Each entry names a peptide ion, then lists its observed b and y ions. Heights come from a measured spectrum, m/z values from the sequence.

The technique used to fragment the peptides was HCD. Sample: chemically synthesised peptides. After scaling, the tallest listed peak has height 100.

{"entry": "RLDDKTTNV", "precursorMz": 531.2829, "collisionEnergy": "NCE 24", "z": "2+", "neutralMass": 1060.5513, "mz": [118.086, 232.129, 270.192, 333.177, 385.219, 415.722, 434.225, 472.743, 500.246, 562.320, 628.341, 677.346, 729.389, 830.437], "intensity": [4, 65, 7, 32, 49, 44, 16, 100, 79, 37, 49, 40, 39, 58], "label": ["y1+", "y2+", "b2+", "y3+", "b3+", "b7++", "y4+", "b8++", "b4+", "y5+", "b5+", "y6+", "b6+", "b7+"]}

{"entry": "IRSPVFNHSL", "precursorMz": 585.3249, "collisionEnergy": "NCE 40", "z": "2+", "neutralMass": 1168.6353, "mz": [110.071, 132.102, 219.134, 270.192, 350.711, 356.193, 357.224, 407.732, 470.236, 476.262, 519.778, 528.783, 553.346, 700.414, 813.425, 814.457, 951.516], "intensity": [100, 4, 5, 10, 1, 6, 7, 1, 1, 5, 4, 2, 20, 23, 1, 78, 1], "label": ["imm(H)", "y1+", "y2+", "b2+", "b6++", "y3+", "b3+", "b7++", "y4+", "b8++", "b9++", "y9++", "b5+", "b6+", "y7+", "b7+", "b8+"]}

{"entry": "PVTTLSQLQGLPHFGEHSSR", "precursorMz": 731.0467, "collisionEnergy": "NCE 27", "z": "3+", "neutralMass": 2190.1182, "mz": [175.119, 197.128, 298.176, 349.183, 399.224, 486.242, 512.308, 527.247, 672.306, 676.329, 727.398, 732.871, 796.900, 819.374, 840.416, 853.449, 896.958, 947.482, 965.495, 968.541, 998.006, 1047.540, 1053.486], "intensity": [12, 62, 24, 6, 11, 7, 7, 38, 12, 13, 6, 17, 15, 9, 76, 11, 29, 31, 6, 33, 100, 18, 40], "label": ["y1+", "b2+", "b3+", "y3+", "b4+", "y4+", "b5+", "y9++", "y6+", "y12++", "b7+", "y13++", "y14++", "y7+", "y15++", "b16++", "y16++", "y17++", "b18++", "b9+", "y18++", "y19++", "y9+"]}

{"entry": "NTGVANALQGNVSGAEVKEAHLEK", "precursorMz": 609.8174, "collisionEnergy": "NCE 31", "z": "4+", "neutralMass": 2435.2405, "mz": [147.113, 216.098, 273.119, 276.155, 299.171, 372.188, 389.239, 443.225, 477.274, 526.298, 541.796, 557.268, 565.960, 597.336, 603.655, 605.825, 628.305, 649.341, 698.875, 726.378, 741.389, 755.897, 784.407, 848.437, 854.473, 904.979, 953.541, 1082.572, 1082.584, 1153.621, 1210.643, 1297.675], "intensity": [12, 39, 10, 12, 5, 11, 9, 7, 5, 7, 3, 19, 5, 9, 6, 26, 46, 62, 21, 17, 9, 16, 100, 66, 10, 9, 5, 6, 6, 3, 6, 10], "label": ["y1+", "b2+", "b3+", "y2+", "y5++", "b4+", "y3+", "b5+", "y8++", "y4+", "y9++", "b6+", "y16+++", "y5+", "y17+++", "y11++", "b7+", "y12++", "y13++", "y6+", "b8+", "y14++", "y15++", "y16++", "y7+", "y17++", "y8+", "y21++", "y9+", "y10+", "y11+", "y12+"]}

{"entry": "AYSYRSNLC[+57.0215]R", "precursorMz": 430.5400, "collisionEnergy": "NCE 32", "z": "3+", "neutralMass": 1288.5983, "mz": [175.119, 235.108, 335.150, 403.208, 448.234, 484.740, 528.256, 562.277, 609.788, 649.309, 842.379], "intensity": [6, 3, 2, 2, 1, 8, 100, 1, 20, 8, 1], "label": ["y1+", "b2+", "y2+", "y6++", "y3+", "y7++", "y8++", "y4+", "y9++", "y5+", "b7+"]}